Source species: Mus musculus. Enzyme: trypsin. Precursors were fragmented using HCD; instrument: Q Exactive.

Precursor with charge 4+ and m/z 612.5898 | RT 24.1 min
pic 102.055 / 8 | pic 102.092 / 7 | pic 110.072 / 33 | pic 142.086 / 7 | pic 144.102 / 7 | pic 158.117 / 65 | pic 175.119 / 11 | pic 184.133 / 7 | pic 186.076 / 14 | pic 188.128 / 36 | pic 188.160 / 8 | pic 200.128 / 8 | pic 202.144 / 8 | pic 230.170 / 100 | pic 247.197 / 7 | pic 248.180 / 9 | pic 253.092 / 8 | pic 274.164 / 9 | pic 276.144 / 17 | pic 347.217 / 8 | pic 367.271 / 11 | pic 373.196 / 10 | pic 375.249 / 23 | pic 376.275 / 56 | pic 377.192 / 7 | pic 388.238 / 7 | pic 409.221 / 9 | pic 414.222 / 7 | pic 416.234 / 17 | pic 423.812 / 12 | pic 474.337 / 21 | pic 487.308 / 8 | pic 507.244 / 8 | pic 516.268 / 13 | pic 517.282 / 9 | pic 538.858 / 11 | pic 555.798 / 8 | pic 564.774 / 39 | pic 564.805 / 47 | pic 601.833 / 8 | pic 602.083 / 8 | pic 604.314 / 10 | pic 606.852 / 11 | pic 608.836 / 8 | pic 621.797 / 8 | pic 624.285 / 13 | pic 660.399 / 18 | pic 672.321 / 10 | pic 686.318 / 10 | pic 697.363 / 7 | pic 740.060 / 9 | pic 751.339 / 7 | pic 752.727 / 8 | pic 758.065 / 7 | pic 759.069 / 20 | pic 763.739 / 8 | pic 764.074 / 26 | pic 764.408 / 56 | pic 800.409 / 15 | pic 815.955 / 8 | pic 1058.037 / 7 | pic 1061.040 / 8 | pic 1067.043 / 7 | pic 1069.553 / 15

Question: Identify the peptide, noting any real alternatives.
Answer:
1. [+229.1629]-GETSGRVDD[-18.0106]NEETIK[+229.1629]K[+229.1629] (85%)

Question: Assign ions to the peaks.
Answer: 102.055 -> immonium E, 230.170 -> tag ion, 367.271 -> y2^2, 376.275 -> y1, 388.238 -> a2, 409.221 -> b6^2, 416.234 -> b2, 423.812 -> y3^2, 474.337 -> y4^2, 516.268 -> b8^2, 517.282 -> b3, 538.858 -> y5^2, 564.774 -> b9^2, 604.314 -> b4, 621.797 -> b10^2, 660.399 -> y7^2, 686.318 -> b11^2, 800.409 -> b6-17, 815.955 -> y10^2

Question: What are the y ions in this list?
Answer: y1, y2, y3, y4, y5, y7 and y10.

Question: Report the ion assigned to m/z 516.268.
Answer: Identity of m/z 516.268: b8^2 - the first 8 residues (GETSGRVD), charge 2+.

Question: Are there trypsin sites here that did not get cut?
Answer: 2, on the C-terminal side of R6 and K15.